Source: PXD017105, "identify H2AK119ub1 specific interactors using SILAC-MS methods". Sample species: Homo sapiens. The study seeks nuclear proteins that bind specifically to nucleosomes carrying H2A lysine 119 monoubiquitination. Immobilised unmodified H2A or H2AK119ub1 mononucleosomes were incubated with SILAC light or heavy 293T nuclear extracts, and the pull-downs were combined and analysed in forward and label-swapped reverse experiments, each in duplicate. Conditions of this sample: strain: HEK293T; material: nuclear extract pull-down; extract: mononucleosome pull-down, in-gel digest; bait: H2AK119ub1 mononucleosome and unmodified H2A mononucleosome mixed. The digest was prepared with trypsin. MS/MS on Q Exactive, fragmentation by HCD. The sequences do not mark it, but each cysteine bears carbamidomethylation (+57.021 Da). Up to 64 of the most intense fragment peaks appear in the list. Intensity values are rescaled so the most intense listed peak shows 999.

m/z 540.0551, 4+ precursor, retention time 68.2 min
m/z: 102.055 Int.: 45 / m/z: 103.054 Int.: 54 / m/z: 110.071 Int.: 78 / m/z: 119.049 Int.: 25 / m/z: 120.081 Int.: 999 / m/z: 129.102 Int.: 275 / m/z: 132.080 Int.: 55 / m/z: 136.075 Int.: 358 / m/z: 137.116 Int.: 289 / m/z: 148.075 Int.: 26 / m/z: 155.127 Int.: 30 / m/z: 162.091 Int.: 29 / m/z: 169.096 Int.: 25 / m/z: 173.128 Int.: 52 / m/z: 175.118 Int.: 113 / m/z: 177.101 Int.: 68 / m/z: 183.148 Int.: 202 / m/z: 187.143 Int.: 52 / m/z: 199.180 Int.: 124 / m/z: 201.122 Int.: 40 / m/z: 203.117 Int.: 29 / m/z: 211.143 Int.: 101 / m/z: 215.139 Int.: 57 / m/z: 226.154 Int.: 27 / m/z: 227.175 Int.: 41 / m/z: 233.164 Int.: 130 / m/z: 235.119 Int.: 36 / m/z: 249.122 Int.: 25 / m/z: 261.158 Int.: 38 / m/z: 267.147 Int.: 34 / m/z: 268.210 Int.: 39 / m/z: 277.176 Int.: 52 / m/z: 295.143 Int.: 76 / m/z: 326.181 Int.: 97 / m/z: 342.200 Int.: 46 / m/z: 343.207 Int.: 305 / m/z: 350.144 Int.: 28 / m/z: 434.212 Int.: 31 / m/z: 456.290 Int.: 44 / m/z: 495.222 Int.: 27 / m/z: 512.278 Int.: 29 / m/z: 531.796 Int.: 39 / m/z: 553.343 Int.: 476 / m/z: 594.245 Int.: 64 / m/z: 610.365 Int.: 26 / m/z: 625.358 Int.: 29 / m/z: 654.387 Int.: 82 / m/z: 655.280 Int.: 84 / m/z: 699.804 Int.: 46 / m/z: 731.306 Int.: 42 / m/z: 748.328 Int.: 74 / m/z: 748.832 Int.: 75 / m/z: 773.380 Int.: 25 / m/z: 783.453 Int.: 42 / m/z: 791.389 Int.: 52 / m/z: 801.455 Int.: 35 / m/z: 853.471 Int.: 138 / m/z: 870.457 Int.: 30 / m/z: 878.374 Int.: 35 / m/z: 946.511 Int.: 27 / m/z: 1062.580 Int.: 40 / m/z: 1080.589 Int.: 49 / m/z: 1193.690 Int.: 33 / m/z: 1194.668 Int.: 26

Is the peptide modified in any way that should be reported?
Negative.

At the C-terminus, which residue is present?
Arginine, R.

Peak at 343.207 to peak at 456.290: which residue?
Spacing 113.083 -> leucine or isoleucine (L/I), residue mass 113.084.

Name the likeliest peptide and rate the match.
LPPKVESLESLYFTPIPAR
Probability correct: 0.99

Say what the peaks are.
| m/z | ion |
|---|---|
| 120.08 | immonium F |
| 553.34 | y5 |
| 136.08 | immonium Y |
| 343.21 | y3 |
| 183.15 | a2 |
| 175.12 | y1 |
| 211.14 | b2 |
| 326.18 | y3-NH3 |
| 654.39 | y6 |
| 277.18 | y5++ |
| 173.13 | internal SL-CO |
| 1080.59 | b10 |
| 102.06 | immonium E |
| 456.29 | y4 |
| 783.45 | y7-H2O |
| 201.12 | internal SL |
| 1062.58 | b10-H2O |
| 531.80 | b10-H2O++ |
| 801.46 | y7 |
| 946.51 | y8-H2O |
| 226.15 | internal PK |
| 169.10 | internal PA |
| 249.12 | internal FT |

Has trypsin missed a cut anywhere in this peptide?
1: after K4.

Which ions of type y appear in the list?
y1, y3, y4, y5, y6 and y7.